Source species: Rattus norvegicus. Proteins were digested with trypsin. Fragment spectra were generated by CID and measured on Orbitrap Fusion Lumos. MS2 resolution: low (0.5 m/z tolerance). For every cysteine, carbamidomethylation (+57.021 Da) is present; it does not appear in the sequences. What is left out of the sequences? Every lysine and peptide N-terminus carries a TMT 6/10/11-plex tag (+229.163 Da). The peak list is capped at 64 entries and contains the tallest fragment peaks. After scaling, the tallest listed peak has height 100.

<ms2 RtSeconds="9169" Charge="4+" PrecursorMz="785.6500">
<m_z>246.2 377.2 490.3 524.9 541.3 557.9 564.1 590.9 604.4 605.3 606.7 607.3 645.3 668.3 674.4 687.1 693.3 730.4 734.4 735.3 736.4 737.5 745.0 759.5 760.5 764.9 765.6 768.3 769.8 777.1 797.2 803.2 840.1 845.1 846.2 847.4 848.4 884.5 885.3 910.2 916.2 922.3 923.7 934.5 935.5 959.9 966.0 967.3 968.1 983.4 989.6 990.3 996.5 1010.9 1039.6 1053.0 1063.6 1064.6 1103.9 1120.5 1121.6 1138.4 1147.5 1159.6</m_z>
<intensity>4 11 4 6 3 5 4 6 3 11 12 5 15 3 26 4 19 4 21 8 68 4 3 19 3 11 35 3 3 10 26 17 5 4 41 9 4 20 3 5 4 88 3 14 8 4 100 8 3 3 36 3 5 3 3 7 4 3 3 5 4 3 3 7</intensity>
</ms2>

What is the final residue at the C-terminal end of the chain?
Arginine [R].

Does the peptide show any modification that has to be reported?
None to report.

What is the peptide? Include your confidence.
KREDSVSEVTVEDSGESLEDLMAR
How sure: very high

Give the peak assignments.
246.2 → y2
377.2 → y3
490.3 → y4
605.3 → y5
734.4 → y6
934.5 → y8
1063.6 → y9
1120.5 → y10
604.4 → y11(2+)
745.0 → b9(2+)
606.7 → b12(3+)
967.3 → b13(2+)
645.3 → b13(3+)
674.4 → b14(3+)
693.3 → b15(3+)
736.4 → b16(3+)
803.2 → b18(3+)
884.5 → b20(3+)
922.3 → b21(3+)
966.0 → b22(3+)
989.6 → b23(3+)
735.3 → y6 M+1
935.5 → y8 M+1
1121.6 → y10 M+1

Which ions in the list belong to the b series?
b9, b12, b13, b14, b15, b16, b18, b20, b21, b22 and b23.